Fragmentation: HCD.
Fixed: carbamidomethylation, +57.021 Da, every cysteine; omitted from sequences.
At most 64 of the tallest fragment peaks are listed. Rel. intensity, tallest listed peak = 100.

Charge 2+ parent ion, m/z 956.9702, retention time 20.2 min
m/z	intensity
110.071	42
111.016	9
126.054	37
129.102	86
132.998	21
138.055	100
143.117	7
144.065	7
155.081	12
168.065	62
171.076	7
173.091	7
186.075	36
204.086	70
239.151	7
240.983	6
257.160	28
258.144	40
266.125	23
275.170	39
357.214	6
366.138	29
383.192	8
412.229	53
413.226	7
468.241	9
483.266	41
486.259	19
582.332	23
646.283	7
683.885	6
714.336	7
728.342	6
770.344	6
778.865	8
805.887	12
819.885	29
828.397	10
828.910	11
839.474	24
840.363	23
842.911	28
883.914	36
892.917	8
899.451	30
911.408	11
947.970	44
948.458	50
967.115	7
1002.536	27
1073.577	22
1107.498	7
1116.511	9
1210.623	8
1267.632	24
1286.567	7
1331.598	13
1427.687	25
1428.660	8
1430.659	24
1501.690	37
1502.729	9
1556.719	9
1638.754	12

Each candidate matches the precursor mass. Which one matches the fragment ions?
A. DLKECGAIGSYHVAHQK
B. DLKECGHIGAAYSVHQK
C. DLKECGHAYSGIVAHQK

C
Match counts for b and y ions: 21 for A, 19 for B and 26 for C.

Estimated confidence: secure, 99%
Assigned peaks: y1-H2O (129.102), y3 (412.229), parent-NH3++ (948.458), parent-H2O++ (947.970), imm. H (110.071), y4 (483.266), y2-NH3 (258.144), y2 (275.170), b14 (1501.690), b16++ (883.914), y16++ (899.451), b15++ (819.885), y15++ (842.911), y2-H2O (257.160), y9 (1002.536), y13 (1427.687), y8 (839.474), y12 (1267.632), b13 (1430.659), b7 (840.363), HQ internal (266.125), y5 (582.332), y10 (1073.577), b4 (486.259), b12 (1331.598), b15 (1638.754), b8 (911.408), y14 (1556.719), b4-H2O (468.241), y11 (1210.623), y14++ (778.865), y13++ (714.336), b5 (646.283), y14-NH3++ (770.344), b3 (357.214)